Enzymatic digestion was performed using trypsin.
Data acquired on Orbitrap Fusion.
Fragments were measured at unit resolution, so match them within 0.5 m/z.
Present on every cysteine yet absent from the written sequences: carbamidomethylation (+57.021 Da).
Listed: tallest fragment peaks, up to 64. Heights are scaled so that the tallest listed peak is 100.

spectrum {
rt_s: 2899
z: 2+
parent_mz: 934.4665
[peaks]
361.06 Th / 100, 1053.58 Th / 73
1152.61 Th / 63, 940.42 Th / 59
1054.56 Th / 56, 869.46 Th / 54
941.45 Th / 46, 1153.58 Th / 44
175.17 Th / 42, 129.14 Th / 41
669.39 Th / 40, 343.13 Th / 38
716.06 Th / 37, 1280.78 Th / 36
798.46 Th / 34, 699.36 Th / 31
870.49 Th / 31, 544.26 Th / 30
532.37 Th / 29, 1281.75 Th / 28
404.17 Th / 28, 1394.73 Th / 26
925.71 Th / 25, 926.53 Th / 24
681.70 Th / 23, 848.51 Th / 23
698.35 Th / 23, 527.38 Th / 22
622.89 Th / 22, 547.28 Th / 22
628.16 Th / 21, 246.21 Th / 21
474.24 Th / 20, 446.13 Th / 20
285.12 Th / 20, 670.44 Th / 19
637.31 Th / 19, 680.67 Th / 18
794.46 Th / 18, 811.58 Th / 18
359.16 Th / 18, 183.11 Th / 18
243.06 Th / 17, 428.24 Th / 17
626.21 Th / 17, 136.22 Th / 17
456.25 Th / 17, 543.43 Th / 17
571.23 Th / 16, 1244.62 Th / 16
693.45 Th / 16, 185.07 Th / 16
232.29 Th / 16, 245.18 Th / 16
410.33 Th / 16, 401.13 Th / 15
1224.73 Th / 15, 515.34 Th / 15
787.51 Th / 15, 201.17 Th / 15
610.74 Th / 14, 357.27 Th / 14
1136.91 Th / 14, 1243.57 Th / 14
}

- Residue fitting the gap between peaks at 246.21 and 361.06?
  Observed 114.85, residue mass 115.03, matched to aspartate (D).

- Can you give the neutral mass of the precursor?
  Subtract 1.00728 from the m/z and multiply the result by 2: 1866.918 Da.

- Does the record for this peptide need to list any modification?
  No, none.

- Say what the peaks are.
  175.17 = y1+, 232.29 = y2+, 246.21 = b3+, 285.12 = y3-H2O+, 343.13 = b4-H2O+, 361.06 = b4+, 404.17 = y4+, 456.25 = b5-H2O+, 474.24 = b5+, 515.34 = y5-NH3+, 527.38 = y10++, 532.37 = y5+, 571.23 = b6-NH3+, 669.39 = y6+, 670.44 = y6+ isotope, 698.35 = b8-H2O+, 699.36 = b8-NH3+, 798.46 = y7+, 869.46 = y8+, 870.49 = y8+ isotope, 925.71 = prec-H2O++, 940.42 = y9+, 1053.58 = y10+, 1054.56 = y10+ isotope, 1152.61 = y11+, 1153.58 = y11+ isotope, 1280.78 = y13+, 1281.75 = y13+ isotope, 1394.73 = y14+

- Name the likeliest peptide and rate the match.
  SGTDINGAVLAAEHQTAGR (99%)